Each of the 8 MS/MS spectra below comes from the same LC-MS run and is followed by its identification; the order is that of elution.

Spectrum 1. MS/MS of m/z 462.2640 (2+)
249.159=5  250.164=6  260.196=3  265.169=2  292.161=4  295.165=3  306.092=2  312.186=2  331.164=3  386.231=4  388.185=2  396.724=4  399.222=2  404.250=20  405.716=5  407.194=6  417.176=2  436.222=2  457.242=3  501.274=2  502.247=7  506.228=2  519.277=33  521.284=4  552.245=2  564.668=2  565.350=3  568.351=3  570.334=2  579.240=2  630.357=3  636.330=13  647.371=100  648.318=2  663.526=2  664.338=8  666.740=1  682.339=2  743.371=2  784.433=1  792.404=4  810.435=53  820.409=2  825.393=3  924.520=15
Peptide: IYKDSGIK
Assignment confidence: 0.99
Share of listed intensity explained: 65%
Observed mass: 922.513 Da
Order not fixed by the main ion series: S5-G6, I7-K8
Identified fragments: 260.196 -> y2, 404.250 -> y4, 519.277 -> y5, 647.371 -> y6, 810.435 -> y7, 502.247 -> y5-NH3, 249.159 -> a2, 388.185 -> int. KDSG, 407.194 -> int. YKD

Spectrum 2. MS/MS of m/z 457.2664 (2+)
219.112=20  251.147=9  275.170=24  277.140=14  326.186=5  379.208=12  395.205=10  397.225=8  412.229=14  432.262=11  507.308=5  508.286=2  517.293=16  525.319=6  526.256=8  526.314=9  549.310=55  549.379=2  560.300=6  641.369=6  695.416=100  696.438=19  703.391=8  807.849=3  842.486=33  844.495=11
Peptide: AFGILHQK
Assignment confidence: 0.99
Share of listed intensity explained: 53%
Observed mass: 912.518 Da
Order not fixed by the main ion series: G3-I4, Q7-K8
Identified fragments: 275.170 -> y2, 412.229 -> y3, 525.319 -> y4, 695.416 -> y6, 842.486 -> y7, 219.112 -> b2, 395.205 -> y3-NH3, 508.286 -> y4-NH3, 379.208 -> int. LHQ

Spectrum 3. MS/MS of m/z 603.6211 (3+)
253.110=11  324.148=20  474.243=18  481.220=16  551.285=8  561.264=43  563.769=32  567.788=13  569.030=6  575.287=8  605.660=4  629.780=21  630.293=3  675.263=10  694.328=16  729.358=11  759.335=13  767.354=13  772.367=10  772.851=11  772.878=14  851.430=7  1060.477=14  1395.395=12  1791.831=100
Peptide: QHSHNAHFLADQFEK
Assignment confidence: 0.90
Share of listed intensity explained: 22%
Observed mass: 1807.841 Da
Order not fixed by the main ion series: Q1-H2, S3-A6, H7-D11, Q12-F13, E14-K15
Identified fragments: 551.285 -> y4, 567.788 -> y9++, 772.367 -> y13++, 629.780 -> b11++, 767.354 -> b13++, 563.769 -> b10-NH3++

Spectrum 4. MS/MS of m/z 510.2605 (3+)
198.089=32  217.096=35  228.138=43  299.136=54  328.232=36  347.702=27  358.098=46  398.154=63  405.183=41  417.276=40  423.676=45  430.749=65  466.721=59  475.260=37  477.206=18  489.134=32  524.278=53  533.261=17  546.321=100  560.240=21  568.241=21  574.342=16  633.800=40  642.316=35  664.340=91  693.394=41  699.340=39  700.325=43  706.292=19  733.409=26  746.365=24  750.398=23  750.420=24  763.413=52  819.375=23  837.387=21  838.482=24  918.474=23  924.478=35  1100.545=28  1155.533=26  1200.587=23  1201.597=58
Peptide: INTTDFSGFEAAKK
Assignment confidence: 0.90
Share of listed intensity explained: 23%
Observed mass: 1527.760 Da
Order not fixed by the main ion series: I1-N2, T4-S7, A11-K14
Identified fragments: 417.276 -> y4, 546.321 -> y5, 693.394 -> y6, 750.420 -> y7, 1200.587 -> y11, 228.138 -> b2, 328.232 -> y3-H2O, 642.316 -> y12-H2O++, 699.340 -> y13-H2O++

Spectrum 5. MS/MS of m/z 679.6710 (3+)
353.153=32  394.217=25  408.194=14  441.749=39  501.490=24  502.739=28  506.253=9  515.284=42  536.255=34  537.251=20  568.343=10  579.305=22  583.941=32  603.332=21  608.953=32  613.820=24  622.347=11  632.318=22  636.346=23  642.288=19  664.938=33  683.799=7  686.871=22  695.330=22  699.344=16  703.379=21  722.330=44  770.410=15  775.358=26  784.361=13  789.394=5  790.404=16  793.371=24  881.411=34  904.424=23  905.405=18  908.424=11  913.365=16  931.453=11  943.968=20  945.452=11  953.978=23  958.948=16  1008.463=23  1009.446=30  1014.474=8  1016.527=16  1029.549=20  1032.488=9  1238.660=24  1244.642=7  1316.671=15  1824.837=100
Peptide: LVMKPSPFEQSAWQC(cam)TK
Assignment confidence: 0.90
Share of listed intensity explained: 43%
Observed mass: 2035.991 Da
Order not fixed by the main ion series: L1-V2, M3-E9, C15-K17
Identified fragments: 408.194 -> y3, 536.255 -> y4, 722.330 -> y5, 793.371 -> y6, 1008.463 -> y8, 1824.837 -> y15, 608.953 -> y15+++, 1029.549 -> b9, 515.284 -> b9++, 579.305 -> b10++, 1244.642 -> b11, 353.153 -> y5-NH3++, 775.358 -> y6-H2O, 904.424 -> y15-NH3++, 441.749 -> b8-H2O++, 613.820 -> b11-H2O++

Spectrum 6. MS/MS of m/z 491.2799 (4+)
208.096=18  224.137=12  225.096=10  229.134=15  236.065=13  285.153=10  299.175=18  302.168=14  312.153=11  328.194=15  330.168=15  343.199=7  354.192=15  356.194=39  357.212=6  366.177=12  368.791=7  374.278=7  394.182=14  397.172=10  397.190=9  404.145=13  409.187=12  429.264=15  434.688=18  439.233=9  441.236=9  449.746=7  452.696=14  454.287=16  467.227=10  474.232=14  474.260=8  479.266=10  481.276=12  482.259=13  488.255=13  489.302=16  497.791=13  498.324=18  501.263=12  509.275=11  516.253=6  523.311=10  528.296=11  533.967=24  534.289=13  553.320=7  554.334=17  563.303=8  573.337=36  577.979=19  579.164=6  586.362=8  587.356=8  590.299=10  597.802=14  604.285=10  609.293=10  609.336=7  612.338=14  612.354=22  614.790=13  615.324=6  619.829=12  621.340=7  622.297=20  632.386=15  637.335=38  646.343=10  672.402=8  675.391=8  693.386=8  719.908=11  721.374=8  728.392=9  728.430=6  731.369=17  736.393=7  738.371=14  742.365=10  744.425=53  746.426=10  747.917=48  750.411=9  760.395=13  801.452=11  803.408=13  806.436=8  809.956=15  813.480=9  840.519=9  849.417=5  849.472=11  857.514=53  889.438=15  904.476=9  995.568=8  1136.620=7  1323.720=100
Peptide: LQNLGITDIHLGTPDKVK
Assignment confidence: 0.99
Share of listed intensity explained: 30%
Observed mass: 1961.090 Da
Order not fixed by the main ion series: L1-N3, L4-I6, T7-D8, G12-T13, K16-K18
Identified fragments: 374.278 -> y3, 489.302 -> y4, 586.362 -> y5, 744.425 -> y7, 857.514 -> y8, 429.264 -> y8++, 497.791 -> y9++, 554.334 -> y10++, 1323.720 -> y12, 356.194 -> b3, 224.137 -> b2-H2O, 509.275 -> b5-NH3, 728.392 -> b14-H2O++, 328.194 -> a3, 330.168 -> int. ITD, 343.199 -> int. DKV, 366.177 -> int. DIH, 467.227 -> int. TDIH, 479.266 -> int. DIHL

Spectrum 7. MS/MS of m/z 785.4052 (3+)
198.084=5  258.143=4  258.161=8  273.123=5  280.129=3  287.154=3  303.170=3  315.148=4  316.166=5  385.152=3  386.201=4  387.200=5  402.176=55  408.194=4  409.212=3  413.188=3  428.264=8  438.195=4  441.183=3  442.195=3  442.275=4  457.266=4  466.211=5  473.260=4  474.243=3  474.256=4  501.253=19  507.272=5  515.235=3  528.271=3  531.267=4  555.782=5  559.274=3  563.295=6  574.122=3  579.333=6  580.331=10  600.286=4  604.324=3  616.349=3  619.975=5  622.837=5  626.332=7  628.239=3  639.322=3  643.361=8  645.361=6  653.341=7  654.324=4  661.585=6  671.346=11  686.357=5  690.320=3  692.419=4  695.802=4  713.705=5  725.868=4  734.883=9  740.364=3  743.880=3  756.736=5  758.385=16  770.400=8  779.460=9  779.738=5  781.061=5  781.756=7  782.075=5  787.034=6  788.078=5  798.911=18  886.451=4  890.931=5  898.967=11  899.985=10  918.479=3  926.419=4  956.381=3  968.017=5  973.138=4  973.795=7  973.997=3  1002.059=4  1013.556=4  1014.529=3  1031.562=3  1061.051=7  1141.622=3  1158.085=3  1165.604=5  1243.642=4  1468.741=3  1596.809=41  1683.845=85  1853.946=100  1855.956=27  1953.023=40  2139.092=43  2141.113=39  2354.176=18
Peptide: SQWVGISGAPETQSFSIHGPLR
Assignment confidence: 0.99
Share of listed intensity explained: 63%
Observed mass: 2353.194 Da
Order not fixed by the main ion series: S1-Q2, E11-T12, S14-F15, G19-R22
Identified fragments: 442.275 -> y4, 579.333 -> y5, 692.419 -> y6, 779.460 -> y7, 1013.556 -> y9, 507.272 -> y9++, 1141.622 -> y10, 686.357 -> y12++, 1468.741 -> y13, 734.883 -> y13++, 770.400 -> y14++, 1596.809 -> y15, 798.911 -> y15++, 1683.845 -> y16, 898.967 -> y17++, 1853.946 -> y18, 1953.023 -> y19, 2139.092 -> y20, 713.705 -> y20+++, 402.176 -> b3, 501.253 -> b4, 671.346 -> b6, 758.385 -> b7, 886.451 -> b9, 725.868 -> y13-H2O++, 918.479 -> y18-H2O++, 968.017 -> y19-H2O++, 1061.051 -> y20-H2O++, 198.084 -> b2-H2O, 385.152 -> b3-NH3, 653.341 -> b6-H2O, 654.324 -> b6-NH3, 740.364 -> b7-H2O, 779.738 -> p-NH3+++, 2354.176 -> p, 258.143 -> int. GIS, 315.148 -> int. QW

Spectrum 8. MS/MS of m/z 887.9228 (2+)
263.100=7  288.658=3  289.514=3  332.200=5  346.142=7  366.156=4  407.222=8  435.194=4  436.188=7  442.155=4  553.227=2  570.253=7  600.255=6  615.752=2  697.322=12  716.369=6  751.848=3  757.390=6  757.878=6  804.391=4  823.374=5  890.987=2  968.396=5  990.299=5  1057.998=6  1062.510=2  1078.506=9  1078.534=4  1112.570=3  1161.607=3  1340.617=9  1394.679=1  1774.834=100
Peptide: DFTAYVQFSYYDKK
Assignment confidence: 0.90
Share of listed intensity explained: 16%
Observed mass: 1773.831 Da
Order not fixed by the main ion series: D1-F2, T3-A4, Y5-V6, Q7-S9, Y10-K14
Identified fragments: 716.369 -> y5, 1078.534 -> y8, 263.100 -> b2, 435.194 -> b4, 697.322 -> b6, 1394.679 -> y11-NH3, 346.142 -> b3-H2O

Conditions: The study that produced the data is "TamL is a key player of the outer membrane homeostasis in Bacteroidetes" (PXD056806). The sample was prepared from Flavobacterium johnsoniae. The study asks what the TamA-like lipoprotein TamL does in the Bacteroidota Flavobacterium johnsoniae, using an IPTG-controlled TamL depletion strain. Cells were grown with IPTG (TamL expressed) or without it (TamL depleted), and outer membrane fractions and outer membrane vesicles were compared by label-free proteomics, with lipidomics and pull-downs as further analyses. Sample conditions: medium: CYE medium. For digestion, trypsin was used. Recorded on timsTOF Pro.